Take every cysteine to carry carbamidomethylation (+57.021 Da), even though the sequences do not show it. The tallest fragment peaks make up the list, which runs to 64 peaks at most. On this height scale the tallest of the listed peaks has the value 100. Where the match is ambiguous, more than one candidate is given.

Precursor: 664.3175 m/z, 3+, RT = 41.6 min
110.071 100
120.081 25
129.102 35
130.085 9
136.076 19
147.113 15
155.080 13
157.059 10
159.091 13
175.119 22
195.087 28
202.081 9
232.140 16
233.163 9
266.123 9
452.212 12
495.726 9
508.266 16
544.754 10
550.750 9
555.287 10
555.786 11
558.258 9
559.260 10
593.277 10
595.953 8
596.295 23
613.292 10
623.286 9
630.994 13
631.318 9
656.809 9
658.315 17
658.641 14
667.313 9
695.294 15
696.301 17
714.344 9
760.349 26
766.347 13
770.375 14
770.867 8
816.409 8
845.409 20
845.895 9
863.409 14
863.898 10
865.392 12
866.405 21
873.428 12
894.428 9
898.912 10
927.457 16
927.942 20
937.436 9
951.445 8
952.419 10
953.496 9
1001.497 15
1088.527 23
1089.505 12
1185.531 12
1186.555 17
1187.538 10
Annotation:
- 175.119: y1
- 508.266: y3
- 623.286: y4
- 760.349: y5
- 873.428: y6
- 1001.497: y7
- 1088.527: y8
- 613.292: y9²⁺
- 656.809: y10²⁺
- 770.375: y13²⁺
- 863.409: y14²⁺
- 927.457: y16²⁺
- 195.087: b2
- 266.123: b3
- 452.212: b4
- 495.726: b10²⁺
- 550.750: b11-H2O²⁺
- 658.315: p-H2O³⁺
- 658.641: p-NH3³⁺
- 110.071: Imm-H
- 120.081: Imm-F
- 159.091: Imm-W
Assignment: HGAWGAVSHSQLHDFWR
Chance of being right: 0.99
Mods: none
Elemental formula: C91H123N29O23
Share of listed intensity explained: 45%
Order not fixed by the main ion series: G5-V7, F15-W16

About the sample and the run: The study covers Homo sapiens and Mus musculus. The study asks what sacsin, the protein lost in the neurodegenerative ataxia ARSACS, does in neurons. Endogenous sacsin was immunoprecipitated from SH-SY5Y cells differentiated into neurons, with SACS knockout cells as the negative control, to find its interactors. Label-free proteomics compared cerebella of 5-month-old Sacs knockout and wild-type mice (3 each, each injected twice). Experimental condition: strain: C57BL/6; material: cerebellum; genotype: Sacs knockout; extract: whole tissue lysate (8 M urea); method: Orbitrap Exploris 480. Cleavage enzyme: trypsin. Fragmentation: HCD.